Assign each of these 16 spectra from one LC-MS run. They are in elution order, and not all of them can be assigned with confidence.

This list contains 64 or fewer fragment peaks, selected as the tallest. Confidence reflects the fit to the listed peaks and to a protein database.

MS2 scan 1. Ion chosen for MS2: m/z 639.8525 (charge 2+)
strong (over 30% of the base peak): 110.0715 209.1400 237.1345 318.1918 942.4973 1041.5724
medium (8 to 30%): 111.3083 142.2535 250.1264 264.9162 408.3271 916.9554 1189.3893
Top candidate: HVVPNEVTVQR picked at isotope +1 [toss-up]
Interpreted peaks: 110.0715: immonium H | 209.1400: a(2) | 237.1345: b(2) | 318.1918: b(3)-H2O | 942.4973: y(8) | 1041.5724: y(9)

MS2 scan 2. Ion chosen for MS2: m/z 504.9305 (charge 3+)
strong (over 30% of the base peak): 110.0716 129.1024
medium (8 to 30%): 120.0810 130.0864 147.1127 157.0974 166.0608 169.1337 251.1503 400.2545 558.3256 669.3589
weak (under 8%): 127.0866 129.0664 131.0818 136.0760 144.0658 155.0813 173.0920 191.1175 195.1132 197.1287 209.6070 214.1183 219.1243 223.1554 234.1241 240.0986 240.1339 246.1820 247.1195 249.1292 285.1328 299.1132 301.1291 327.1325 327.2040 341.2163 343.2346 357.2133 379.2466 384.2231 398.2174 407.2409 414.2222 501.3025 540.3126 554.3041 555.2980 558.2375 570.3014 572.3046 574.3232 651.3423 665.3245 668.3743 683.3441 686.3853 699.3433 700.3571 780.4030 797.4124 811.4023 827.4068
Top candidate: GVIH[+15.9949]FEQQGTGPVK [toss-up]
Interpreted peaks: 110.0716: immonium H | 120.0810: immonium F | 127.0866: internal GP-CO | 129.1024: a(2) | 130.0864: y(1)-NH3 | 147.1127: y(1) | 155.0813: internal GP | 157.0974: b(2) | 169.1337: internal PV-CO | 197.1287: internal PV | 246.1820: y(2) | 301.1291: internal H[+15.9949]F | 343.2346: y(3) | 400.2545: y(4) | 501.3025: y(5) | 540.3126: y(6)-H2O | 558.3256: y(6) | 570.3014: b(5) | 668.3743: y(7)-H2O | 669.3589: y(7)-NH3 | 686.3853: y(7) | 699.3433: b(6) | 797.4124: y(8)-NH3 | 827.4068: b(7)

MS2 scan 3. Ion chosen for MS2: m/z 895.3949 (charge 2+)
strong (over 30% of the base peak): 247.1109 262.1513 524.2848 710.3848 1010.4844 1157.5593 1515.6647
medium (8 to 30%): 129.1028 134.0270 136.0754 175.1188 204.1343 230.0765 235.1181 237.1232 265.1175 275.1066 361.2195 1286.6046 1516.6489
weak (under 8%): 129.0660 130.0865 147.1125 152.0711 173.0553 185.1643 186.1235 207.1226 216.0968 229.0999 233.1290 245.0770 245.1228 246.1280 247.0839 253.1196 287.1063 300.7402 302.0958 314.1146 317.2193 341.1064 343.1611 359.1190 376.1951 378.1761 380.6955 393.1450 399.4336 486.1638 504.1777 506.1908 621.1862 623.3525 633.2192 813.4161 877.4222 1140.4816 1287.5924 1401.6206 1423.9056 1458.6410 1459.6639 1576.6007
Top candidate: C[+57.0215]LGGDEFDGQSVYVSR picked at isotope +1 [near certain]
Mods: carbamidomethylation on C1
Interpreted peaks: 136.0754: immonium Y | 173.0553: internal GD | 175.1188: y(1) | 216.0968: internal QS | 230.0765: internal GGD | 245.0770: internal DE | 245.1228: y(2)-NH3 | 246.1280: a(2) | 262.1513: y(2) | 302.0958: internal GDE | 343.1611: internal LGGD | 359.1190: internal GGDE | 361.2195: y(3) | 524.2848: y(4) | 623.3525: y(5) | 710.3848: y(6) | 1010.4844: y(9) | 1157.5593: y(10) | 1286.6046: y(11) | 1401.6206: y(12) | 1458.6410: y(13) | 1515.6647: y(14)

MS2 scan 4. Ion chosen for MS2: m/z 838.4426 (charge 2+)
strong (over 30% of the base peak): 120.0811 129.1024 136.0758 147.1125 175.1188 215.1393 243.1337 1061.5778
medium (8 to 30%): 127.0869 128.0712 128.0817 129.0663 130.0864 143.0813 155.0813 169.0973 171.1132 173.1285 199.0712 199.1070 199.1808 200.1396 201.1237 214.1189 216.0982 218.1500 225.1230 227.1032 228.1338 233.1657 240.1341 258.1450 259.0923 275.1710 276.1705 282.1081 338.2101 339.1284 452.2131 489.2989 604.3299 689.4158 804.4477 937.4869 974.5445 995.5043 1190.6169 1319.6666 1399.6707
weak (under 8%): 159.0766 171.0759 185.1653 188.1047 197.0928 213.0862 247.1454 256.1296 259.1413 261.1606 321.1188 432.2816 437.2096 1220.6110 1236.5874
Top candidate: ELLEESGLTVDTLQK picked at isotope +1 [near certain]
Mods: none
Interpreted peaks: 129.1024: y(1)-H2O | 130.0864: y(1)-NH3 | 147.1125: y(1) | 215.1393: a(2) | 225.1230: b(2)-H2O | 243.1337: b(2) | 258.1450: y(2)-NH3 | 275.1710: y(2) | 338.2101: b(3)-H2O | 489.2989: y(4) | 604.3299: y(5) | 804.4477: y(7) | 974.5445: y(9) | 1061.5778: y(10) | 1190.6169: y(11) | 1319.6666: y(12)

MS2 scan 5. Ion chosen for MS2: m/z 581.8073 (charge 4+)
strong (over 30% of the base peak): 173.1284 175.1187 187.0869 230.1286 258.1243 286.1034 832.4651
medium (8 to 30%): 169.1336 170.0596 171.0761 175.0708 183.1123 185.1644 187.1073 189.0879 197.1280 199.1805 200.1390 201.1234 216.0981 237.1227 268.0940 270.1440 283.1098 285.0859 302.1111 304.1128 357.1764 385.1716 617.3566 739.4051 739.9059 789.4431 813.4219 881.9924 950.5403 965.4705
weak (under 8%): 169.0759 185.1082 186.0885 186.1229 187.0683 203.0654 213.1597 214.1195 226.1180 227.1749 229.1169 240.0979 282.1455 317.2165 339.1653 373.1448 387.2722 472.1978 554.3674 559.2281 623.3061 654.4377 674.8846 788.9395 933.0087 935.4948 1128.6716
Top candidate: AWDSTVSVEEIRPHVTELVR picked at isotope +1 [near certain]
Mods: none
Interpreted peaks: 175.1187: y(1) | 230.1286: a(2) | 258.1243: b(2) | 286.1034: internal DST-H2O | 304.1128: internal DST | 373.1448: b(3) | 387.2722: y(3) | 617.3566: y(5) | 674.8846: y(11)^2+ | 739.4051: y(12)^2+ | 739.9059: y(12)^2+ isotope | 788.9395: y(13)^2+ | 789.4431: y(13)^2+ isotope | 832.4651: y(14)^2+ | 881.9924: y(15)^2+ | 950.5403: y(8)

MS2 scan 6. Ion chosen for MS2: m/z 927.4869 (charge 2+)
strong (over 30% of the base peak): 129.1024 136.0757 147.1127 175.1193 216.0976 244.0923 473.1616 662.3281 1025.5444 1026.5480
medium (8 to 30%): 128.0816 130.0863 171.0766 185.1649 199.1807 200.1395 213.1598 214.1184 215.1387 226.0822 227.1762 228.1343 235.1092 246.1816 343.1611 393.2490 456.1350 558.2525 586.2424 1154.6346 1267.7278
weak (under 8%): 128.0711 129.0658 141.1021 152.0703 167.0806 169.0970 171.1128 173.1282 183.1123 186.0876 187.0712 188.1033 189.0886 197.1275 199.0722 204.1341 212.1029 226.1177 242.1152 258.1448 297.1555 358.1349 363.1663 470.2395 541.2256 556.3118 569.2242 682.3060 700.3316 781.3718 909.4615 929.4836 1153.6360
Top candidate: NENDILKPGPAFYFVK picked at isotope +2 [near certain]
Mods: none
Interpreted peaks: 129.1024: y(1)-H2O | 130.0863: y(1)-NH3 | 136.0757: immonium Y | 147.1127: y(1) | 216.0976: a(2) | 226.0822: b(2)-H2O | 226.1177: internal GPA | 244.0923: b(2) | 246.1816: y(2) | 343.1611: internal NDI | 358.1349: b(3) | 393.2490: y(3) | 456.1350: b(4)-NH3 | 470.2395: internal PGPAF | 473.1616: b(4) | 556.3118: y(4) | 558.2525: a(5) | 569.2242: b(5)-NH3 | 586.2424: b(5) | 682.3060: b(6)-NH3 | 1025.5444: y(9) | 1026.5480: y(9) isotope | 1153.6360: y(10) | 1154.6346: y(10) isotope

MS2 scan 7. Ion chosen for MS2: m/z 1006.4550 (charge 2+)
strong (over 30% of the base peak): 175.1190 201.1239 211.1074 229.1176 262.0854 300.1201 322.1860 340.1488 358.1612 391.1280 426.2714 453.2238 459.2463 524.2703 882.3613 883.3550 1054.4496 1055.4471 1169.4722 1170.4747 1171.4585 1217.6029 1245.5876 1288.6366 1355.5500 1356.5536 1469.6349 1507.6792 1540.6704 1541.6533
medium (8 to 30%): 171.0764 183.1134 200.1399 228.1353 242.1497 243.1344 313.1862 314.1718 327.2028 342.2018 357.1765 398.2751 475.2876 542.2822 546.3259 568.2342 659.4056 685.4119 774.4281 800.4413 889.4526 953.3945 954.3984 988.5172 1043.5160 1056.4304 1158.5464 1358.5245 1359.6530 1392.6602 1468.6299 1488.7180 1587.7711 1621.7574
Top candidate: TC[+57.0215]EIDFSDQDDLLHFR picked at isotope +1 [near certain]
Mods: carbamidomethylation on C2
Interpreted peaks: 175.1190: y(1) | 262.0854: b(2) | 322.1860: y(2) | 340.1488: internal EID-H2O | 342.2018: internal DLL | 358.1612: internal EID | 391.1280: b(3) | 459.2463: y(3) | 685.4119: y(5) | 800.4413: y(6) | 1043.5160: y(8) | 1158.5464: y(9) | 1245.5876: y(10) | 1392.6602: y(11) | 1507.6792: y(12)

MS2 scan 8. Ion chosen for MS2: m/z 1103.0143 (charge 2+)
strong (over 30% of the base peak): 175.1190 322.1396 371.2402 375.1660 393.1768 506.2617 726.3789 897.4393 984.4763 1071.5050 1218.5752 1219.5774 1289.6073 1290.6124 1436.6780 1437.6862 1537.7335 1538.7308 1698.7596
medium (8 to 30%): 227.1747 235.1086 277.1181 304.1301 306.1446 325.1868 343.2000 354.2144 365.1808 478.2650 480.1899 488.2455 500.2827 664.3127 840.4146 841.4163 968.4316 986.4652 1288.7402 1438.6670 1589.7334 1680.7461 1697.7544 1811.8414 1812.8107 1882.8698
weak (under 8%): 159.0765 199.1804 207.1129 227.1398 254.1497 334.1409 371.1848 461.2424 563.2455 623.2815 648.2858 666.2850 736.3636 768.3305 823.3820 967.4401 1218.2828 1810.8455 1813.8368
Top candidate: SAYALC[+57.0215]TFAFSSGNPEEPVR picked at isotope +2 [near certain]
Mods: carbamidomethylation on C6
Interpreted peaks: 159.0765: b(2) | 175.1190: y(1) | 207.1129: internal AY-CO | 235.1086: internal AY | 304.1301: b(3)-H2O | 306.1446: internal AYA | 322.1396: b(3) | 354.2144: y(3)-NH3 | 365.1808: a(4) | 371.2402: y(3) | 375.1660: b(4)-H2O | 393.1768: b(4) | 478.2650: a(5) | 480.1899: internal C[+57.0215]TFA | 488.2455: b(5)-H2O | 500.2827: y(4) | 506.2617: b(5) | 648.2858: b(6)-H2O | 666.2850: b(6) | 726.3789: y(6) | 840.4146: y(7) | 841.4163: y(7) isotope | 897.4393: y(8) | 967.4401: b(9)-H2O | 984.4763: y(9) | 1071.5050: y(10) | 1218.5752: y(11) | 1219.5774: y(11) isotope | 1289.6073: y(12) | 1290.6124: y(12) isotope | 1436.6780: y(13) | 1437.6862: y(13) isotope | 1537.7335: y(14) | 1538.7308: y(14) isotope | 1680.7461: y(15)-NH3 | 1697.7544: y(15) | 1698.7596: y(15) isotope | 1810.8455: y(16) | 1811.8414: y(16) isotope

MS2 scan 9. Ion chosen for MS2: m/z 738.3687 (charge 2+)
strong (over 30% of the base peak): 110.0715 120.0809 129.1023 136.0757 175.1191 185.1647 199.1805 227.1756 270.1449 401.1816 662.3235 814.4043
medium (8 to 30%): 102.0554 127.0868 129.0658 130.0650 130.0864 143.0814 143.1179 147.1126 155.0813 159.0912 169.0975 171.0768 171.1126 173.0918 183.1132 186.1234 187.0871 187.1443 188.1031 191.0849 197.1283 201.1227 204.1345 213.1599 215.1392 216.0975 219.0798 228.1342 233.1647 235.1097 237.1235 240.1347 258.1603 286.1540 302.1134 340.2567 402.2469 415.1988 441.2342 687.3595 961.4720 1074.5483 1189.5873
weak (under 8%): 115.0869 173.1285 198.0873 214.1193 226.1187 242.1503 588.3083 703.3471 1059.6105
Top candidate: VWDLFPEADQVR picked at isotope +1 [near certain]
Mods: none
Interpreted peaks: 102.0554: immonium E | 120.0809: immonium F | 159.0912: immonium W | 175.1191: y(1) | 258.1603: a(2) | 286.1540: b(2) | 401.1816: b(3) | 402.2469: y(3) | 415.1988: internal WDL | 588.3083: y(5) | 814.4043: y(7) | 961.4720: y(8) | 1074.5483: y(9) | 1189.5873: y(10)

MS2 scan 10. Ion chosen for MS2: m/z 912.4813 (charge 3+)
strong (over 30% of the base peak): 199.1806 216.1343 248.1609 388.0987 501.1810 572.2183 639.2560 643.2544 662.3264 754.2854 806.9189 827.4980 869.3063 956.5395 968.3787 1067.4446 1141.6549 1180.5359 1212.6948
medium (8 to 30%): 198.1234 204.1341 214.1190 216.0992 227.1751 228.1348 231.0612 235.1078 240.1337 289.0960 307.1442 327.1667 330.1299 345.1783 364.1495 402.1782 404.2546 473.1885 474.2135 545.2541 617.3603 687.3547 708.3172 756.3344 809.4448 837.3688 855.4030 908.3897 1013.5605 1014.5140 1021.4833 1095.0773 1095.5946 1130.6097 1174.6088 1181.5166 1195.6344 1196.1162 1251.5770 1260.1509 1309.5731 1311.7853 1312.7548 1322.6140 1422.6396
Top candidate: SKEEAYEAIC[+57.0215]QLVAGKEPINVGVTK picked at isotope +2 [near certain]
Mods: carbamidomethylation on C10
Interpreted peaks: 198.1234: b(2)-H2O | 216.1343: b(2) | 228.1348: internal VAG | 248.1609: y(2) | 327.1667: b(3)-H2O | 330.1299: internal EEA | 345.1783: b(3) | 364.1495: internal EAY | 402.1782: internal IC[+57.0215]Q | 404.2546: y(4) | 474.2135: b(4) | 545.2541: b(5) | 617.3603: y(6) | 708.3172: b(6) | 827.4980: y(8) | 837.3688: b(7) | 908.3897: b(8) | 956.5395: y(9) | 1013.5605: y(19)^2+ | 1021.4833: b(9) | 1095.0773: y(20)^2+ | 1130.6097: y(21)^2+ | 1141.6549: y(11) | 1181.5166: b(10) | 1212.6948: y(12) | 1309.5731: b(11) | 1311.7853: y(13) | 1422.6396: b(12)

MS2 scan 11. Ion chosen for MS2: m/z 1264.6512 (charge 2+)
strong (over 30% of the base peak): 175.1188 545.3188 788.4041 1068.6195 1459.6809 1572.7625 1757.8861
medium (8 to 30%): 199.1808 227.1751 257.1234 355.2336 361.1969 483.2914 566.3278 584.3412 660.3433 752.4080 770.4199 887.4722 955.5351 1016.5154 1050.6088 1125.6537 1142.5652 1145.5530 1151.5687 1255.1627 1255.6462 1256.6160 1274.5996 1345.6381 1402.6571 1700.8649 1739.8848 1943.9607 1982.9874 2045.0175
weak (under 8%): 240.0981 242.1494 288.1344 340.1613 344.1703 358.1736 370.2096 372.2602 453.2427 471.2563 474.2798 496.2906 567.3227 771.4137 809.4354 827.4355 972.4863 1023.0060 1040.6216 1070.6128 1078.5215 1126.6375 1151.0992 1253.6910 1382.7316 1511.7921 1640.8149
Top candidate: LLQQTWGKLGGAEEEVGADALWR picked at isotope +1 [near certain]
Mods: none
Interpreted peaks: 175.1188: y(1) | 199.1808: a(2) | 227.1751: b(2) | 242.1494: internal LQ | 257.1234: internal QQ | 288.1344: internal TW | 340.1613: internal QQT-H2O | 344.1703: y(2)-NH3 | 355.2336: b(3) | 358.1736: internal QQT | 361.1969: y(2) | 370.2096: internal LQQ | 471.2563: internal LQQT | 474.2798: y(3) | 483.2914: b(4) | 545.3188: y(4) | 566.3278: b(5)-H2O | 584.3412: b(5) | 660.3433: y(5) | 752.4080: b(6)-H2O | 770.4199: b(6) | 788.4041: y(7) | 809.4354: b(7)-H2O | 827.4355: b(7) | 887.4722: y(8) | 955.5351: b(8) | 972.4863: y(18)^2+ | 1016.5154: y(9) | 1023.0060: y(19)^2+ | 1040.6216: a(9) | 1050.6088: b(9)-H2O | 1068.6195: b(9) | 1078.5215: y(20)-NH3^2+ | 1145.5530: y(10) | 1253.6910: b(12) | 1255.6462: prec-NH3^2+ | 1274.5996: y(11) | 1345.6381: y(12) | 1382.7316: b(13) | 1402.6571: y(13) | 1459.6809: y(14) | 1511.7921: b(14) | 1572.7625: y(15) | 1640.8149: b(15) | 1700.8649: y(16) | 1739.8848: b(16) | 1757.8861: y(17) | 1943.9607: y(18) | 1982.9874: b(19) | 2045.0175: y(19)

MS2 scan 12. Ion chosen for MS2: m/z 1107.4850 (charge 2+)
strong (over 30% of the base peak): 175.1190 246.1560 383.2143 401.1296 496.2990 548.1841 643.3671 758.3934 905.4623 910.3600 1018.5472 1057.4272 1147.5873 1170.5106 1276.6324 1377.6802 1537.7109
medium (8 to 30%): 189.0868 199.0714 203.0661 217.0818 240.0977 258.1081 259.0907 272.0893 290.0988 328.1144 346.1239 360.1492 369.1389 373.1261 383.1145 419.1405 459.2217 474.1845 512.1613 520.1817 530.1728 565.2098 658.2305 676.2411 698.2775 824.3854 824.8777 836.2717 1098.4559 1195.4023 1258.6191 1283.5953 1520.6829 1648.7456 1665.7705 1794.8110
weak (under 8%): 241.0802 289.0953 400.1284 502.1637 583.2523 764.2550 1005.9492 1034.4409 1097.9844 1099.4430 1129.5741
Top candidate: SDSEEQC[+57.0215]TEELFDFLHAR picked at isotope +1 [near certain]
Mods: carbamidomethylation on C7
Interpreted peaks: 175.1190: y(1) | 189.0868: internal SE-CO | 199.0714: internal SE-H2O | 203.0661: b(2) | 217.0818: internal SE | 240.0977: internal EQ-H2O | 241.0802: internal EE-H2O | 246.1560: y(2) | 258.1081: internal EQ | 259.0907: internal EE | 272.0893: b(3)-H2O | 289.0953: internal QC[+57.0215] | 290.0988: b(3) | 328.1144: internal SEE-H2O | 346.1239: internal SEE | 383.2143: y(3) | 401.1296: b(4)-H2O | 419.1405: b(4) | 474.1845: internal SEEQ | 496.2990: y(4) | 530.1728: b(5)-H2O | 548.1841: b(5) | 643.3671: y(5) | 658.2305: b(6)-H2O | 676.2411: b(6) | 758.3934: y(6) | 824.3854: y(13)-H2O^2+ | 824.8777: y(13)-NH3^2+ | 836.2717: b(7) | 905.4623: y(7) | 1005.9492: y(16)^2+ | 1018.5472: y(8) | 1098.4559: prec-NH3^2+ | 1129.5741: y(9)-H2O | 1147.5873: y(9) | 1195.4023: b(10) | 1258.6191: y(10)-H2O | 1276.6324: y(10) | 1377.6802: y(11) | 1520.6829: y(12)-NH3 | 1537.7109: y(12) | 1648.7456: y(13)-NH3 | 1665.7705: y(13) | 1794.8110: y(14)

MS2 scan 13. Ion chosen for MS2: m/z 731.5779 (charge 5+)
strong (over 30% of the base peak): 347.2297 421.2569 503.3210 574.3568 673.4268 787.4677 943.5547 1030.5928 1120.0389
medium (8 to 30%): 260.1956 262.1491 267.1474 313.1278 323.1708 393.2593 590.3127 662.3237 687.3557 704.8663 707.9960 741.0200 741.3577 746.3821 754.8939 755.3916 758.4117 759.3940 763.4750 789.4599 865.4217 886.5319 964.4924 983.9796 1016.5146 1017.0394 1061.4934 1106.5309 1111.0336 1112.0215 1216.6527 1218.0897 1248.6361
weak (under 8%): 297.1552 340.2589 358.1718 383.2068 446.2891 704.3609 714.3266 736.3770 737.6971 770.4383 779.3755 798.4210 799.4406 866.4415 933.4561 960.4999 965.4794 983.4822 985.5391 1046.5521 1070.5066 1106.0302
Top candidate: LGIHPLSC[+57.0215]HGWIVGEHGDSSVPVWSGVNVAGVSLK picked at isotope +3 [near certain]
Mods: carbamidomethylation on C8
Interpreted peaks: 260.1956: y(2) | 347.2297: y(3) | 358.1718: internal SGVN | 383.2068: internal PVW | 393.2593: a(4) | 421.2569: b(4) | 446.2891: y(4) | 503.3210: y(5) | 574.3568: y(6) | 673.4268: y(7) | 755.3916: b(14)-H2O^2+ | 770.4383: y(8)-NH3 | 779.3755: b(22)^3+ | 787.4677: y(8) | 798.4210: y(24)^3+ | 886.5319: y(9) | 943.5547: y(10) | 983.4822: b(18)^2+ | 983.9796: b(18)^2+ isotope | 1030.5928: y(11) | 1061.4934: b(20)-H2O^2+ | 1070.5066: b(20)^2+ | 1111.0336: b(21)-H2O^2+ | 1120.0389: b(21)^2+ | 1216.6527: y(12) | 1218.0897: b(23)^2+

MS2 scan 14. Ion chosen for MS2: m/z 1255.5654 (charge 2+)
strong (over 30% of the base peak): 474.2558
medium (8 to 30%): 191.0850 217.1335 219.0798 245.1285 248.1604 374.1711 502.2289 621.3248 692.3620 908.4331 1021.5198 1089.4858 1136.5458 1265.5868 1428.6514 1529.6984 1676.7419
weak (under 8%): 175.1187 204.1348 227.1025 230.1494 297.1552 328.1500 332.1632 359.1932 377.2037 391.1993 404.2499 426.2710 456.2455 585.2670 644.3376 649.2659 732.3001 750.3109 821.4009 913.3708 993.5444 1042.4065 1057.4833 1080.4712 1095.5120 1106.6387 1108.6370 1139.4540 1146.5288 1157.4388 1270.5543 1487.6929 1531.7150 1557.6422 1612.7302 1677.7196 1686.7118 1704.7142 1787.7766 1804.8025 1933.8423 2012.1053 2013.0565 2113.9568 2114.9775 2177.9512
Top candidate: SMIPFEQM[+15.9949]TYEDLSEAFPETK picked at isotope +1 [near certain]
Mods: oxidation on M8
Interpreted peaks: 191.0850: a(2) | 217.1335: internal PF-CO | 219.0798: b(2) | 227.1025: internal PE | 230.1494: y(2)-H2O | 245.1285: internal PF | 248.1604: y(2) | 328.1500: internal PET | 332.1632: b(3) | 359.1932: y(3)-H2O | 374.1711: internal PFE | 377.2037: y(3) | 456.2455: y(4)-H2O | 474.2558: y(4) | 502.2289: internal PFEQ | 621.3248: y(5) | 649.2659: internal PFEQM[+15.9949] | 692.3620: y(6) | 750.3109: internal PFEQM[+15.9949]T | 821.4009: y(7) | 908.4331: y(8) | 1021.5198: y(9) | 1057.4833: y(18)-CH4SO^2+ | 1080.4712: y(18)-H2O^2+ | 1089.4858: y(18)^2+ | 1136.5458: y(10) | 1265.5868: y(11) | 1428.6514: y(12) | 1529.6984: y(13) | 1612.7302: y(14)-CH4SO | 1676.7419: y(14) | 1787.7766: y(15)-NH3 | 1804.8025: y(15) | 1933.8423: y(16) | 2113.9568: y(18)-CH4SO | 2114.9775: y(18)-CH4SO isotope | 2177.9512: y(18)

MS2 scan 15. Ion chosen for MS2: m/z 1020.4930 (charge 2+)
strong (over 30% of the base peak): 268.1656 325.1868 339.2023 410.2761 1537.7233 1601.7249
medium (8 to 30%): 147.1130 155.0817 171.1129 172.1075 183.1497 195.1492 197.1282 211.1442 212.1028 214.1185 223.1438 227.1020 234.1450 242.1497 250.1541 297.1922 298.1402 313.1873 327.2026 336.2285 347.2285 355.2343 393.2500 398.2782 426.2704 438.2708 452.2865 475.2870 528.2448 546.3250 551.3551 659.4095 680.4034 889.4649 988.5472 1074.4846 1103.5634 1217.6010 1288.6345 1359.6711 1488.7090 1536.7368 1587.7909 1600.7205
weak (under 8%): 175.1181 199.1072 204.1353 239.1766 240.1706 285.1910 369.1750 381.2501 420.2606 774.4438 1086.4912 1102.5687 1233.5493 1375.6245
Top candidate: GPLGIPEAAFVEDVDSFM[+15.9949]K picked at isotope +2 [toss-up]
Interpreted peaks: 147.1130: y(1) | 155.0817: b(2) | 240.1706: a(3) | 250.1541: b(3)-H2O | 268.1656: b(3) | 297.1922: a(4) | 325.1868: b(4) | 410.2761: a(5) | 420.2606: b(5)-H2O | 438.2708: b(5) | 528.2448: y(4) | 1600.7205: y(14) | 1601.7249: y(14) isotope

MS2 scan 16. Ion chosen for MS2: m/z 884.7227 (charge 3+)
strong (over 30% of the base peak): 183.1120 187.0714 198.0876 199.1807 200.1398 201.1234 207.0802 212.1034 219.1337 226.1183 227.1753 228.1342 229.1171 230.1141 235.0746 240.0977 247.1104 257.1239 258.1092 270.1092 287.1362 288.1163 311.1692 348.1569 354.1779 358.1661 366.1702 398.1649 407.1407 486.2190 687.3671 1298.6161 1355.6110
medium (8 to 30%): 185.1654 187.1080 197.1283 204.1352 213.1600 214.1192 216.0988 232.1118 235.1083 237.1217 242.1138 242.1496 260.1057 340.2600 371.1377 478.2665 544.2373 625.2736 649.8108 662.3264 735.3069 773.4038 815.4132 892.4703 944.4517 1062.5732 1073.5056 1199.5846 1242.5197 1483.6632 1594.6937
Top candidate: DATQQGFVNFHYDDFIQC[+57.0215]VM[+15.9949]SI picked at isotope +1 [very likely]; DATQQGFVN[+0.9840]FHYDDFIQC[+57.0215]VM[+15.9949]SI [long shot]
Mods: carbamidomethylation on C18 and oxidation on M20
Interpreted peaks, taking the likeliest candidate: 187.0714: b(2) | 201.1234: y(2)-H2O | 219.1337: y(2) | 270.1092: b(3)-H2O | 288.1163: b(3) | 348.1569: y(3)-H2O | 366.1702: y(3) | 398.1649: b(4)-H2O | 407.1407: internal C[+57.0215]VM[+15.9949] | 544.2373: b(5) | 625.2736: y(5)

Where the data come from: Sampled organism(s): Taeniopygia guttata. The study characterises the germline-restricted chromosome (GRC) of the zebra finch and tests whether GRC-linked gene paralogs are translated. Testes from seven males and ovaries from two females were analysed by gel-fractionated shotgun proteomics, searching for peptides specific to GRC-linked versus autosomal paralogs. Recorded for this sample: run type: fraction series; extract: RIPA buffer protein extract, SDS-PAGE in-gel tryptic digest. The digesting enzyme was trypsin. Instrument = Q Exactive; fragmentation = HCD.